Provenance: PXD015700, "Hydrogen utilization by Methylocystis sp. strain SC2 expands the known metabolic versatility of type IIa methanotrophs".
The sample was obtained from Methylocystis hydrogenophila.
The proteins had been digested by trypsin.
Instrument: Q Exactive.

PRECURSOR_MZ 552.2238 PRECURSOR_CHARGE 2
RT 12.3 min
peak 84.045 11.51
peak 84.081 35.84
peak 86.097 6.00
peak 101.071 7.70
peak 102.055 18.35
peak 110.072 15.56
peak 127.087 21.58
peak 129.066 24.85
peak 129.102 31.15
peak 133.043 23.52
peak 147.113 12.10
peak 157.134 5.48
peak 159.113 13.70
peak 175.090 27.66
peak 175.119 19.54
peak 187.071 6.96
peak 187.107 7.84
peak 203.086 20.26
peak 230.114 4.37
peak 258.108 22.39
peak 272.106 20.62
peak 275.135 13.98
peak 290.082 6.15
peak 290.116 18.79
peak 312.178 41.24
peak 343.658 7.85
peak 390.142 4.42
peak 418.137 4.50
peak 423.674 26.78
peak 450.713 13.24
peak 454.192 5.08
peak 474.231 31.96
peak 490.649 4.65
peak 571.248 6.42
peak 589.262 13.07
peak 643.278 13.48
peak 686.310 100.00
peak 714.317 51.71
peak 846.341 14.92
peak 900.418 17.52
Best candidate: AGEC[+57.0215]PDSRDP (very strong)
Chemical formula: C42H66N14O19S; Calculated mass: 1102.4349 Da; Matched intensity: 43%; Bonds covered: 5 of 9; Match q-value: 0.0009; Stretches of unproven order: A1-G2, S7-P10
Ions assigned:
* 474.231 = y4
* 589.262 = y5
* 686.310 = y6
* 343.658 = y6(2+)
* 846.341 = y7
* 423.674 = y7(2+)
* 129.066 = b2
* 258.108 = b3
* 418.137 = b4
* 571.248 = y5-H2O
* 101.071 = a2
* 230.114 = a3
* 390.142 = a4
* 84.045 = immonium E-H2O
* 102.055 = immonium E
* 133.043 = immonium C(cam)